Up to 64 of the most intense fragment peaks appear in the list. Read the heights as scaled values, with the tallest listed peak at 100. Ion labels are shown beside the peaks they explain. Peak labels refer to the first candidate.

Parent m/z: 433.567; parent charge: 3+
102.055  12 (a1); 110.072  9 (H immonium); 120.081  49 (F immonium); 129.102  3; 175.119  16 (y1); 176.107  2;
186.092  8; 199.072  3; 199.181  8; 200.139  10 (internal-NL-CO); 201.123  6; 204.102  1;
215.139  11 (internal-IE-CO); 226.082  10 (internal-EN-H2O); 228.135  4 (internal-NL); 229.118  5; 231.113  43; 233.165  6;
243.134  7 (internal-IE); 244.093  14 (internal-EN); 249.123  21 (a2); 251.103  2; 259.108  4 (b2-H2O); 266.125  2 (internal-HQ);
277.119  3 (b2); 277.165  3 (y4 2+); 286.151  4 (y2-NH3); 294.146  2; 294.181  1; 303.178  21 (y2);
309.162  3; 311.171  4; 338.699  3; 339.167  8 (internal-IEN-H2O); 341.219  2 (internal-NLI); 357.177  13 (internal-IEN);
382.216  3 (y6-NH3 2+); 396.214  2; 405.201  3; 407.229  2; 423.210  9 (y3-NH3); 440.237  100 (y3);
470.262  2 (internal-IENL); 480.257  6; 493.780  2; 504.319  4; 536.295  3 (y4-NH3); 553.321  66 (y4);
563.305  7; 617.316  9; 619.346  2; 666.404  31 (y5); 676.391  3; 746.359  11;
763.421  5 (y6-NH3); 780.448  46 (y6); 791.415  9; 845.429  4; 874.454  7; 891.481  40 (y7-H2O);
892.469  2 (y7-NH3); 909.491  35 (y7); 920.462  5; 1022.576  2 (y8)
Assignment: EFIENLIHQR (confidence 99%)
Modified residues: none; Share of listed intensity explained: 76%; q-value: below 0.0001; Order taken from the database: E1-F2

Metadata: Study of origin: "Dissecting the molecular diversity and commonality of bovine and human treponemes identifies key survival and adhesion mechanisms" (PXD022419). Conditions of this sample: organism: Treponema phagedenis; material: cell pellet. The proteins were cleaved with trypsin. Note that the instrument was Q Exactive.